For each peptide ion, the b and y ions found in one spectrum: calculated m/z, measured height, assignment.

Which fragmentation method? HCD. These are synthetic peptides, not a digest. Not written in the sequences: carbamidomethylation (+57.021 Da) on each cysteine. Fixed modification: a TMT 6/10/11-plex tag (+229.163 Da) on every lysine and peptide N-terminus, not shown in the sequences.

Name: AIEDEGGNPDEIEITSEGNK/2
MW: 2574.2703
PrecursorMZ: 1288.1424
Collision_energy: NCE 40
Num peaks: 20
301.21 91 b1
376.28 34 y1
414.29 45 b2
490.32 19 y2
543.33 33 b3
547.34 56 y3
658.36 100 b4
676.38 15 y4
763.41 32 y5
787.40 34 b5
844.42 21 b6
864.46 35 y6
901.45 27 b7
977.55 18 y7
1015.49 58 b8
1106.59 20 y8
1227.57 25 b10
1348.72 9 y10
1356.61 18 b11
1560.80 9 y12

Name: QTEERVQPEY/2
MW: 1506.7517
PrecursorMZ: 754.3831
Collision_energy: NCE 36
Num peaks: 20
182.08 8 y1
311.12 14 y2
358.23 82 b1
408.18 93 y3
437.24 66 b5++
459.28 31 b2
486.77 12 b6++
536.24 5 y4
550.80 74 b7++
588.32 100 b3
599.32 14 b8++
663.85 66 b9++
717.36 55 b4
791.40 41 y6
873.46 18 b5
920.45 74 y7
972.53 18 b6
1049.49 19 y8
1100.59 30 b7
1150.54 57 y9

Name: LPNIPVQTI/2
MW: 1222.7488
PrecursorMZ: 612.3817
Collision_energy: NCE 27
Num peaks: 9
132.10 4 y1
233.15 29 y2
343.25 8 b1
361.21 11 y3
554.35 11 b3
557.33 22 y5
667.43 100 b4
863.56 39 b6
991.61 23 b7

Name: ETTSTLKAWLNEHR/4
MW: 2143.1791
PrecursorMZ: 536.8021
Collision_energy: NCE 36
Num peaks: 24
175.12 65 y1
278.14 4 y4++
312.18 28 y2
334.68 4 y5++
359.21 10 b1
427.72 4 y6++
441.22 11 y3
460.26 14 b2
555.26 73 y4
561.31 21 b3
562.32 10 y12+++
610.37 86 b7++
641.86 49 y8++
645.89 100 b8++
648.34 24 b4
668.35 65 y5
698.41 17 y9++
738.93 21 b9++
748.93 15 y10++
749.39 35 b5
792.45 8 y11++
854.43 24 y6
917.01 4 b12++
925.46 23 y7

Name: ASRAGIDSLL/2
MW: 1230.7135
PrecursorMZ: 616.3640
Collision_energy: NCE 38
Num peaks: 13
132.10 4 y1
245.19 3 y2
301.21 3 b1
336.70 2 b5++
393.25 4 b6++
450.76 100 b7++
494.27 25 b8++
550.82 15 b9++
560.33 20 y5
785.48 2 b6
900.51 4 b7
931.52 2 y9
987.54 4 b8